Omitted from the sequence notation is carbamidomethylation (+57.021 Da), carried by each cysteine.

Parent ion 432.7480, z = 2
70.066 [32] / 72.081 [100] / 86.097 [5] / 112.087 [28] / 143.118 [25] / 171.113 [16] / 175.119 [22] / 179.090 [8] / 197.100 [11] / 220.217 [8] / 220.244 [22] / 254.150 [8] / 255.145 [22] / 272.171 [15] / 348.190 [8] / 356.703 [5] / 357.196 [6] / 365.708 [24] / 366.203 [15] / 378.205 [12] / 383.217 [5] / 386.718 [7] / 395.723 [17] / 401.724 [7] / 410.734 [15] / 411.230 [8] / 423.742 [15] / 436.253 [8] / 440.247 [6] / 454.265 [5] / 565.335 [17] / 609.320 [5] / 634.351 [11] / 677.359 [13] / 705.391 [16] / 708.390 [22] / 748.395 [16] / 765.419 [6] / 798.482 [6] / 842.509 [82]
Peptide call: EISKIPR + a sodium ion in place of a proton (+21.982 Da) (site open)
Probability: 25%
Precursor neutral mass: 863.481 Da
Peak labels:
imm P 70.066
imm L/I 86.097
imm R-NH3 112.087
y1+ 175.119
y2-NH3+ 255.145
y2+ 272.171
parent-H2O++ 423.742

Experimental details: Taxon: Plasmodium falciparum 3D7. Experimental condition: material: parasite lysate (asexual erythrocytic stages); genotype: GFP-expressing control; treatment: GFP-Trap immunoprecipitation; time: asynchronous culture; medium: RPMI 1640-albumax with human erythrocytes; extract: GFP-Trap eluate, in-gel tryptic digest. Digested with trypsin. Fragment spectra were generated by HCD and measured on Q Exactive HF.